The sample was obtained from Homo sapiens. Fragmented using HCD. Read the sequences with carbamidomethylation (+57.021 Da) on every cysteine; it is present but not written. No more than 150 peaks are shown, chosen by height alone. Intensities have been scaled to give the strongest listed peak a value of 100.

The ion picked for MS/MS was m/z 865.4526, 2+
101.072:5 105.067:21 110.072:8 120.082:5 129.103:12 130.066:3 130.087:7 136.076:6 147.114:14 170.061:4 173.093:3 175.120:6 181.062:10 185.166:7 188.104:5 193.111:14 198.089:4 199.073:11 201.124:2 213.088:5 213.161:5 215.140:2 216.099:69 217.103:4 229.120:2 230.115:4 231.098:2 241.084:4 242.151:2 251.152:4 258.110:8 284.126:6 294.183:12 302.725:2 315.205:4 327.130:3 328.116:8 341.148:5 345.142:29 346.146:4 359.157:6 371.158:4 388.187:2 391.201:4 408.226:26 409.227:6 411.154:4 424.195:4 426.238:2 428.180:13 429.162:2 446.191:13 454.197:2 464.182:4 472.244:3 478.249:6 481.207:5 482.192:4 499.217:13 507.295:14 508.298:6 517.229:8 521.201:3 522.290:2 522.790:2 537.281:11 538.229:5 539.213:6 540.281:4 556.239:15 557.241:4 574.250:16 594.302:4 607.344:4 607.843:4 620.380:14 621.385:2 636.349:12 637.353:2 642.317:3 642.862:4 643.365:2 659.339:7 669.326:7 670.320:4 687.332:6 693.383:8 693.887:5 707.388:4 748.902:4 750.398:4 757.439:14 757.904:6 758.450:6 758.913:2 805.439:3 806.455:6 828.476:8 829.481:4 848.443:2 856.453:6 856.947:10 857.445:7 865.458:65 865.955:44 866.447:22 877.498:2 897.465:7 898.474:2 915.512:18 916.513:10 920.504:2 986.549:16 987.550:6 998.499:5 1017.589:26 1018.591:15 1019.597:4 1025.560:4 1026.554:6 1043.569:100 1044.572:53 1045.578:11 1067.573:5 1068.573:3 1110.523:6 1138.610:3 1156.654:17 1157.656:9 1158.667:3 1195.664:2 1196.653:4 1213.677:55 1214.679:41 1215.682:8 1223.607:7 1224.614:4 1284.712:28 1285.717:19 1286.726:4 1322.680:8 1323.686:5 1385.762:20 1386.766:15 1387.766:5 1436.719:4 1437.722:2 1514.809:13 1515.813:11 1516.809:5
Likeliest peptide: SQETAGIGASAHLVNFK 99%
Modifications: none
Molecular formula: C75H120N22O25
Explained intensity: 70%
Organism: Homo sapiens
Measured neutral mass: 1728.891 Da
Order not shown by the fragments: S1-Q2
Ion assignments: {"147.114": "y1", "294.183": "y2", "408.226": "y3", "507.295": "y4", "620.380": "y5", "757.439": "y6", "828.476": "y7", "915.512": "y8", "986.549": "y9", "1043.569": "y10", "522.290": "y10(2+)", "1156.654": "y11", "1213.677": "y12", "607.344": "y12(2+)", "1284.712": "y13", "642.862": "y13(2+)", "1385.762": "y14", "693.383": "y14(2+)", "1514.809": "y15", "757.904": "y15(2+)", "216.099": "b2", "345.142": "b3", "446.191": "b4", "517.229": "b5", "574.250": "b6", "687.332": "b7", "1110.523": "b12", "1223.607": "b13", "1322.680": "b14", "1436.719": "b15", "129.103": "y1-H2O", "130.087": "y1-NH3", "391.201": "y3-NH3", "1025.560": "y10-H2O", "1195.664": "y12-H2O", "1196.653": "y12-NH3", "748.902": "y15-H2O(2+)", "198.089": "b2-H2O", "199.073": "b2-NH3", "327.130": "b3-H2O", "328.116": "b3-NH3", "428.180": "b4-H2O", "429.162": "b4-NH3", "499.217": "b5-H2O", "556.239": "b6-H2O", "669.326": "b7-H2O", "188.104": "a2", "659.339": "a7", "856.453": "p-H2O(2+)", "173.093": "int TA", "185.166": "int LV-CO", "213.088": "int ET-H2O", "213.161": "int LV", "230.115": "int TAG", "231.098": "int ET", "242.151": "int AGI", "251.152": "int HL", "258.110": "int QE", "341.148": "int QET-H2O", "359.157": "int QET", "101.072": "immonium Q", "110.072": "immonium H", "120.082": "immonium F", "217.103": "b2 iso1", "346.146": "b3 iso1", "409.227": "y3 iso1", "508.298": "y4 iso1", "522.790": "y10(2+) iso1", "557.241": "b6-H2O iso1", "607.843": "y12(2+) iso1", "621.385": "y5 iso1", "643.365": "y13(2+) iso1", "693.887": "y14(2+) iso1", "829.481": "y7 iso1", "916.513": "y8 iso1", "987.550": "y9 iso1", "1044.572": "y10 iso1", "1045.578": "y10 iso2", "1157.656": "y11 iso1", "1158.667": "y11 iso2", "1214.679": "y12 iso1", "1215.682": "y12 iso2", "1224.614": "b13 iso1", "1285.717": "y13 iso1", "1286.726": "y13 iso2", "1323.686": "b14 iso1", "1386.766": "y14 iso1", "1387.766": "y14 iso2", "1437.722": "b15 iso1", "1515.813": "y15 iso1", "1516.809": "y15 iso2"}